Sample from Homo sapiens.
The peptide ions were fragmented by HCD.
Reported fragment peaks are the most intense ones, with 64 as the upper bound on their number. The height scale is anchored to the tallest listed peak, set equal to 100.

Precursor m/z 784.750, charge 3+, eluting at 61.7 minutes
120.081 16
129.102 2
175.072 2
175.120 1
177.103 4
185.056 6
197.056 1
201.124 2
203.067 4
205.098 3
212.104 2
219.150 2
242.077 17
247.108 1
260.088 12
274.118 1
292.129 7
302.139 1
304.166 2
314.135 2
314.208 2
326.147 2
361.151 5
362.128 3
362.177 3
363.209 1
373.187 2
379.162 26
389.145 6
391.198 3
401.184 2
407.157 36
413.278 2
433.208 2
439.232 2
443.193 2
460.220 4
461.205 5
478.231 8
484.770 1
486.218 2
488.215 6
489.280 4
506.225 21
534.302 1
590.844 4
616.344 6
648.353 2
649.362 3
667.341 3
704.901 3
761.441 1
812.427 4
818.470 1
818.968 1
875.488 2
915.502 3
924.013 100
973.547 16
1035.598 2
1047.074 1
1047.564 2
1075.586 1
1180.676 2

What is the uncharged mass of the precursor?
It comes to 2351.228 Da, via (m/z − 1.00728) × 3.

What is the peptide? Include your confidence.
DSGFVPNNILDIVRPPESGLGR
Probability: 0.99
Alternative assignments: nothing close

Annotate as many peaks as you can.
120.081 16 immonium F
129.102 2 n/a
175.072 2 a2
175.120 1 y1
177.103 4 int(GF-CO)
185.056 6 b2-H2O
197.056 1 n/a
201.124 2 n/a
203.067 4 b2
205.098 3 int(GF)
212.104 2 int(PN)
219.150 2 n/a
242.077 17 b3-H2O
247.108 1 n/a
260.088 12 b3
274.118 1 int(SGF-H2O)
292.129 7 int(SGF)
302.139 1 n/a
304.166 2 int(GFV)
314.135 2 int(PES)
314.208 2 n/a
326.147 2 int(PNN)
361.151 5 n/a
362.128 3 n/a
362.177 3 n/a
363.209 1 n/a
373.187 2 n/a
379.162 26 a4
389.145 6 b4-H2O
391.198 3 int(SGFV)
401.184 2 n/a
407.157 36 b4
413.278 2 n/a
433.208 2 n/a
439.232 2 int(PNNI)
443.193 2 n/a
460.220 4 n/a
461.205 5 n/a
478.231 8 a5
484.770 1 y9^2
486.218 2 n/a
488.215 6 b5-H2O
489.280 4 y5
506.225 21 b5
534.302 1 y10^2
590.844 4 y11^2
616.344 6 n/a
648.353 2 y12^2
649.362 3 n/a
667.341 3 int(PNNILD)
704.901 3 y13^2
761.441 1 y14^2
812.427 4 y8
818.470 1 y15^2
818.968 1 y15^2 iso1
875.488 2 y16^2
915.502 3 y17-NH3^2
924.013 100 y17^2
973.547 16 y18^2
1035.598 2 n/a
1047.074 1 y19^2
1047.564 2 n/a
1075.586 1 y20^2
1180.676 2 y11

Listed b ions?
b2, b3, b4 and b5.

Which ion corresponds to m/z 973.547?
m/z: 973.547 | Ion: y18^2 | Description: the last 18 residues (VPNNILDIVRPPESGLGR), charge 2+

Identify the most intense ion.
Peak at m/z 924.013, assigned y17^2: the last 17 residues (PNNILDIVRPPESGLGR), charge 2+.

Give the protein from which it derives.
Epidermal growth factor receptor kinase substrate 8 (EPS8, Q12929), residues 576 to 597.